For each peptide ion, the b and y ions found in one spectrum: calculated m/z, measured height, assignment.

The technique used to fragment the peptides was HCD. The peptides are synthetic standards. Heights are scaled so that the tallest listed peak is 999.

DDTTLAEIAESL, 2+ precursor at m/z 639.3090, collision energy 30
  132.102=819 = y1
  219.134=999 = y2
  231.061=230 = b2
  332.109=130 = b3
  348.177=110 = y3
  419.214=130 = y4
  433.157=90 = b4
  532.298=100 = y5
  546.241=80 = b5
  617.278=140 = b6
  746.320=210 = b7
  859.404=80 = b8

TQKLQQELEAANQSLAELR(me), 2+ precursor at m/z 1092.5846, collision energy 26
  189.135=250 = y1
  230.114=140 = b2
  302.219=380 = y2
  358.208=130 = b3
  471.293=370 = b4
  502.298=260 = y4
  599.351=270 = b5
  702.414=140 = y6
  727.410=120 = b6
  830.473=130 = y7
  856.452=170 = b7
  944.516=460 = y8
  969.536=360 = b8
  978.031=999 = y17^2+
  1015.553=669 = y9
  1086.590=739 = y10
  1098.579=410 = b9
  1169.616=310 = b10
  1215.633=639 = y11
  1240.653=310 = b11
  1328.717=440 = y12
  1457.759=300 = y13
  1482.755=70 = b13
  1585.818=310 = y14
  1713.877=260 = y15

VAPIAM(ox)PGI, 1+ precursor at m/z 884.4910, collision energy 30
  171.113=20 = b2
  268.166=180 = b3
  286.176=999 = y3
  381.250=150 = b4
  433.212=400 = y4
  452.287=400 = b5
  504.249=20 = y5
  599.322=919 = b6
  696.375=60 = b7
  714.385=659 = y7
  753.396=30 = b8
  785.423=40 = y8

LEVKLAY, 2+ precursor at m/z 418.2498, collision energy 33
  182.081=769 = y1
  243.134=799 = b2
  253.118=200 = y2
  342.202=60 = b3
  366.202=150 = y3
  470.297=539 = b4
  494.297=579 = y4
  583.381=110 = b5
  593.366=999 = y5
  654.419=140 = b6
  722.408=470 = y6

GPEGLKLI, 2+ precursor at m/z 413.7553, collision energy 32
  132.102=539 = y1
  155.081=999 = b2
  245.186=200 = y2
  284.124=290 = b3
  341.146=80 = b4
  373.281=400 = y3
  385.245=380 = y7^2+
  454.230=150 = b5
  486.365=60 = y4
  543.386=270 = y5
  582.325=70 = b6
  672.429=310 = y6
  695.409=230 = b7

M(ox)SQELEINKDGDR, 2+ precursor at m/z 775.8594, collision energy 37
  175.119=519 = y1
  235.075=190 = b2
  290.146=20 = y2
  347.167=999 = y3
  352.670=20 = y6^2+
  363.133=280 = b3
  409.212=20 = y7^2+
  462.194=300 = y4
  473.733=20 = y8^2+
  492.176=170 = b4
  530.275=40 = y9^2+
  590.289=180 = y5
  594.796=20 = y10^2+
  605.260=30 = b5
  658.826=30 = y11^2+
  702.342=60 = y12^2+
  704.332=480 = y6
  734.303=20 = b6
  817.416=490 = y7
  946.459=589 = y8
  1059.543=519 = y9
  1188.585=380 = y10
  1316.644=80 = y11
  1403.676=70 = y12

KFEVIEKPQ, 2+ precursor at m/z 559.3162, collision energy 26
  147.076=57 = y1
  244.129=885 = y2
  276.171=285 = b2
  372.224=214 = y3
  405.213=157 = b3
  486.282=185 = b8^2+
  495.269=71 = y8^2+
  501.267=243 = y4
  504.282=243 = b4
  614.351=585 = y5
  617.366=200 = b5
  713.419=571 = y6
  746.408=314 = b6
  842.462=927 = y7
  874.503=400 = b7
  989.530=999 = y8